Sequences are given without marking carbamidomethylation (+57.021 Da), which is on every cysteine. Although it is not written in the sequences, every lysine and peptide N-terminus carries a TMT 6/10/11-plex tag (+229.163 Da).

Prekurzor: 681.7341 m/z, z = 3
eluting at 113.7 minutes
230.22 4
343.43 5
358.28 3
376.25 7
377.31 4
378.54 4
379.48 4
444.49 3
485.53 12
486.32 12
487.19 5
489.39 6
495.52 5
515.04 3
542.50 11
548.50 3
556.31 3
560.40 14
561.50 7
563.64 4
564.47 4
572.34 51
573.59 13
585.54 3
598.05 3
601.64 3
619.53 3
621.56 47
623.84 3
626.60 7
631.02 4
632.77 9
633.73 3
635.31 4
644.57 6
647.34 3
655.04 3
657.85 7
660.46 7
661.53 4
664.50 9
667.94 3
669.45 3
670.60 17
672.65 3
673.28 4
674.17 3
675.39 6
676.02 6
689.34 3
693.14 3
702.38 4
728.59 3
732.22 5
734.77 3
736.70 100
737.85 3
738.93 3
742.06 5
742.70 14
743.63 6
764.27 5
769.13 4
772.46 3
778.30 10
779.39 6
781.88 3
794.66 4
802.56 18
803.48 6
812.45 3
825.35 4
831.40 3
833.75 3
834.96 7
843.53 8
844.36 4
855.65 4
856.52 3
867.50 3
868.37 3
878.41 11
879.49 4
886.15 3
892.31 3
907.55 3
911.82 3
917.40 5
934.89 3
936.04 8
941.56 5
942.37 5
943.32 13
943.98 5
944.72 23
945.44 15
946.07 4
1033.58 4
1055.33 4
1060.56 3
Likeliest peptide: QVDIGIRDDLEALK
Conf.: 0.99
Modified residues: only the fixed ones | Monoisotopic mass: 2042.1777 Da | Precursor mass error: +1.3 ppm | Backbone bonds with an ion: 6 of 13 | Observed mass: 2042.180 Da | Cleavage: one end was not made by the enzyme
Peak identities:
376.25: y1
489.39: y2
560.40: y3
802.56: y5
736.70: y11++
843.53: y13++
572.34: b3
621.56: b9++
742.70: b11++
778.30: b12++
561.50: y3 13C
803.48: y5 13C

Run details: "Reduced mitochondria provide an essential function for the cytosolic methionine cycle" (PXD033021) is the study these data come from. Sample species: Paratrimastix pyriformis. Recorded for this sample: material: cells; tmt channels: differential centrifugation subcellular fractions (LOPIT). The proteins underwent trypsin digestion. Instrument: Orbitrap Fusion, CID. The fragment scans are low resolution (about ±0.5 m/z).